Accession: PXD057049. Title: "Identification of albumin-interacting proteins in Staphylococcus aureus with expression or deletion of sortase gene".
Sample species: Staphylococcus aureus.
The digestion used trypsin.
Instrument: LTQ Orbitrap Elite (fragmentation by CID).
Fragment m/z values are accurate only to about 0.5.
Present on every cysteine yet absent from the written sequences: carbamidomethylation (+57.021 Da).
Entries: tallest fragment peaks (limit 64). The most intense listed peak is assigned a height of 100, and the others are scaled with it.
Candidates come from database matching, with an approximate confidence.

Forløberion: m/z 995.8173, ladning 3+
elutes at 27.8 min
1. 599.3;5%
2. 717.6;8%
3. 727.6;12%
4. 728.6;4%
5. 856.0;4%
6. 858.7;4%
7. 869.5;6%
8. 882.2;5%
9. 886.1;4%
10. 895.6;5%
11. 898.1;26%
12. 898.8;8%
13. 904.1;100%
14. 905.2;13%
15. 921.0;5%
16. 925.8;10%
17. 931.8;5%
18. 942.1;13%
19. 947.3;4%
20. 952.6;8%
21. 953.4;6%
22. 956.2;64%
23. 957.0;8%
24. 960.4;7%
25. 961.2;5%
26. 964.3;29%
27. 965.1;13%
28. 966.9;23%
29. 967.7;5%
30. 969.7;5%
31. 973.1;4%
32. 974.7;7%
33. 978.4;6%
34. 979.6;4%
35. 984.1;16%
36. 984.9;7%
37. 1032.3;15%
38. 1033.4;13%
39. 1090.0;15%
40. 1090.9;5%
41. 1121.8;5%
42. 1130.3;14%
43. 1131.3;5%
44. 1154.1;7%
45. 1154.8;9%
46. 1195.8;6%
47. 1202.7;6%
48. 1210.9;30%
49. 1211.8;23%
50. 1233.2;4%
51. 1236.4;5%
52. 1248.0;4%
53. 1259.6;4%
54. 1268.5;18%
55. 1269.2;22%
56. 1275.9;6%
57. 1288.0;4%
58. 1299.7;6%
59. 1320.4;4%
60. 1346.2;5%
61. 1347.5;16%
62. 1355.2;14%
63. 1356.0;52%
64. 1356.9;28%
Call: no peptide assigned